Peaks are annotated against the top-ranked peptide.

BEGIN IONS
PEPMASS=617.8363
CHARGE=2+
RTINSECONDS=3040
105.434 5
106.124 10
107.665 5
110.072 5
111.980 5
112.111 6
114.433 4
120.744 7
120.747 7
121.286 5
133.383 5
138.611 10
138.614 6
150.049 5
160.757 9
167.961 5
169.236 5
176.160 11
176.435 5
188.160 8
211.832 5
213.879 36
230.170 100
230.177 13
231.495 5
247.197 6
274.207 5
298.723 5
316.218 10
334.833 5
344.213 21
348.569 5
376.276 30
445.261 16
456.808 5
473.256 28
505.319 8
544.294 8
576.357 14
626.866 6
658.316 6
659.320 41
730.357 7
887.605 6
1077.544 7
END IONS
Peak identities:
ion	m/z
y1	376.276
y2	505.319
y3	576.357
b1	344.213
b2	473.256
b3	544.294
b4	659.320
b5	730.357
a1	316.218
a2	445.261
tag ion	230.170
Candidate: (tmt)-NEADAEK(tmt) (prob. 99%)
Modifications: a TMT 6/10/11-plex tag on the N-terminus and a TMT 6/10/11-plex tag on K7 | Calculated mass: 1233.6607 Da | Error: -2.1 ppm | Intensity explained: 54% | Backbone bonds with an ion: 6 of 6 | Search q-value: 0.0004 | Precursor neutral mass: 1233.658 Da | Residues whose order the peaks leave open: none

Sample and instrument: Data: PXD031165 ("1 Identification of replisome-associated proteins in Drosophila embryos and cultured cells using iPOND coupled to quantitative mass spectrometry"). In terms of species, the sample is from Drosophila melanogaster. The enzyme used for digestion was trypsin. The spectra were recorded with HCD fragmentation.